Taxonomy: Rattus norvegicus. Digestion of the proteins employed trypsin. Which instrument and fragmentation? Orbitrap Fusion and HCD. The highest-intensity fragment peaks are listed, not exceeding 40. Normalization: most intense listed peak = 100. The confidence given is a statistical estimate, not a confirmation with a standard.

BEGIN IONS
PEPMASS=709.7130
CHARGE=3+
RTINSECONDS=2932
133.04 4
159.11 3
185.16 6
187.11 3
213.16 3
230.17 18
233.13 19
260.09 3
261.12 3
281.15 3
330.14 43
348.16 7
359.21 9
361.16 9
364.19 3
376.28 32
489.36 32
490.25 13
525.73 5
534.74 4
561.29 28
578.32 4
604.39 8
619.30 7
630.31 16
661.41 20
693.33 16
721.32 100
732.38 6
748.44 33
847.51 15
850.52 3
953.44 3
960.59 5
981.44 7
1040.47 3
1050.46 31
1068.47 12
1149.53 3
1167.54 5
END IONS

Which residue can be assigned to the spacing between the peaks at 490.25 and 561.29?
The two peaks differ by 71.04; this matches alanine (A), residue mass 71.04.

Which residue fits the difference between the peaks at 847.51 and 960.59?
The match is leucine or isoleucine (L/I): gap 113.08, residue mass 113.08.

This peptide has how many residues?
Length: 15 residues.

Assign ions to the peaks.
immonium C(cam) 133.04
int. SV-28 159.11
int. VL-28 185.16
int. SV 187.11
int. VL 213.16
cleaved tag 230.17
int. PY-28 233.13
int. SGD 260.09
int. PY 261.12
int. PYS-18 330.14
int. PYS 348.16
b1 359.21
y1 376.28
y2 489.36
b2 490.25
b3 561.29
y3 604.39
y4 661.41
a4 693.33
b4 721.32
y5 748.44
y6 847.51
a6 953.44
y7 960.59
b6 981.44
a7 1040.47
b7-18 1050.46
b7 1068.47
b8-18 1149.53
b8 1167.54

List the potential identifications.
[TMT6plex]-EMAC[Carbamidomethyl]PYSVLVSGDIK[TMT6plex] (almost certain)

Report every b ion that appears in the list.
b1, b2, b3, b4, b6, b7 and b8.

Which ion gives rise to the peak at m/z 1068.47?
m/z 1068.47 is assigned as b7, that is, the first 7 residues (EMACPYS), charge 1+.

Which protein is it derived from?
Family with sequence similarity 98, member B (Fam98b, D4AE02), residues 90 to 104 (other genes whose proteins hold it: 2).

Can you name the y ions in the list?
y1, y2, y3, y4, y5, y6 and y7.